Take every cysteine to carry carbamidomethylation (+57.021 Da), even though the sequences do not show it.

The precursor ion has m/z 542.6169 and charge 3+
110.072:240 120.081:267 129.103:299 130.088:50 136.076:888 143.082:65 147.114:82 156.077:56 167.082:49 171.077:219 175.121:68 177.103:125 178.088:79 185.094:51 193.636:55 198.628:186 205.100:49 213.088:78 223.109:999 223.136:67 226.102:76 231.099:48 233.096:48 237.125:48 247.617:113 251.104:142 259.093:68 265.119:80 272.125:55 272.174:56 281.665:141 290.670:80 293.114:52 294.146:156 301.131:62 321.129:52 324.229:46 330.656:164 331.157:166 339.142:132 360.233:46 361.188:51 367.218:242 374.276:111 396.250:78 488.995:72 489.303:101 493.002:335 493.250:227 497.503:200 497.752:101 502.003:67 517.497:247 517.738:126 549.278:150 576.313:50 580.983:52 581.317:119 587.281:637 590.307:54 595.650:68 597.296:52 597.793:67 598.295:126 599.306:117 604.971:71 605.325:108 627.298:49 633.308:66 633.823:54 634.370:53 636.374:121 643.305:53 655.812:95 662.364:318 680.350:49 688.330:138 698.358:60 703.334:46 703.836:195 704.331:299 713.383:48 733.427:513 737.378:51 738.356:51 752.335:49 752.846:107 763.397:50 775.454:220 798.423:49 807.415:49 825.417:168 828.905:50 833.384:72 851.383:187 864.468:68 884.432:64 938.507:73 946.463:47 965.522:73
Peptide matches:
* NSHPLIIYTPEREG, 0.99
Chemical formula: C72H112N20O23; Calculated mass: 1624.8209 Da; Precursor error: +4.9 ppm; Explained intensity: 27%; Cleavages seen: 7 of 13; Observed mass: 1624.829 Da; Order taken from the database: N1-H3, P4-L5, P10-E11, R12-G14
Identified fragments: 361.188: y3 | 587.281: y5 | 294.146: y5^2+ | 688.330: y6 | 851.383: y7 | 339.142: b3 | 549.278: b5 | 662.364: b6 | 775.454: b7 | 938.507: b8 | 833.384: y7-H2O | 946.463: y8-H2O | 321.129: b3-H2O | 634.370: a6 | 324.229: internal PLI | 110.072: Imm-H | 136.076: Imm-Y

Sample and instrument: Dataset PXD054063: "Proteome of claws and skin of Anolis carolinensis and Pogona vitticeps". Species listed for the study: Anolis carolinensis and Pogona vitticeps. Proteins were proteolysed with trypsin. Note that the data were acquired on Orbitrap Exploris 480 with HCD fragmentation.